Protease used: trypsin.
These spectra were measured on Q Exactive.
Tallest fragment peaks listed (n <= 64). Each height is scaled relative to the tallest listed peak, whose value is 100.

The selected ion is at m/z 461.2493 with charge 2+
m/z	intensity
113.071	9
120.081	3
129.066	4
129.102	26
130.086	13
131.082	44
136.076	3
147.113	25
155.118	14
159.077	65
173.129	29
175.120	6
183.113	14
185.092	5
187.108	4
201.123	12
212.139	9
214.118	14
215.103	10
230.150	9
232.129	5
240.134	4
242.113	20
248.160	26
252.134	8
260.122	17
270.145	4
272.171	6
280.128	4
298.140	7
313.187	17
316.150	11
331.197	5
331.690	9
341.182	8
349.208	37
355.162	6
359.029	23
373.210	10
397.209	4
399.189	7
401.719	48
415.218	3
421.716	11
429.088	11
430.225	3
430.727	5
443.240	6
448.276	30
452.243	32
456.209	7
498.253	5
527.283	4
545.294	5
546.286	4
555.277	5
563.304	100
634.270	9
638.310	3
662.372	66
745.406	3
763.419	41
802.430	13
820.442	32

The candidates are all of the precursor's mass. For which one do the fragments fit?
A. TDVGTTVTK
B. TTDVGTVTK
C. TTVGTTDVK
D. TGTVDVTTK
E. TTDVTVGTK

Selected: D, TGTVDVTTK. How many b and y ions match? 5 for A, 4 for B, 3 for C, 11 for D and 3 for E.

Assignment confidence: 99%
Annotated peaks:
  147.113 y1
  248.160 y2
  349.208 y3
  448.276 y4
  563.304 y5
  662.372 y6
  331.690 y6++
  763.419 y7
  820.442 y8
  159.077 b2
  260.122 b3
  129.102 y1-H2O
  130.086 y1-NH3
  230.150 y2-H2O
  331.197 y3-H2O
  545.294 y5-H2O
  745.406 y7-H2O
  373.210 y7-H2O++
  802.430 y8-H2O
  401.719 y8-H2O++
  242.113 b3-H2O
  341.182 b4-H2O
  456.209 b5-H2O
  555.277 b6-H2O
  131.082 a2
  232.129 a3
  452.243 precursor-H2O++
  173.129 internal TV-CO
  183.113 internal TV-H2O
  187.108 internal VD-CO
  201.123 internal TV
  215.103 internal VD
  298.140 internal TVD-H2O
  316.150 internal TVD
  415.218 internal TVDV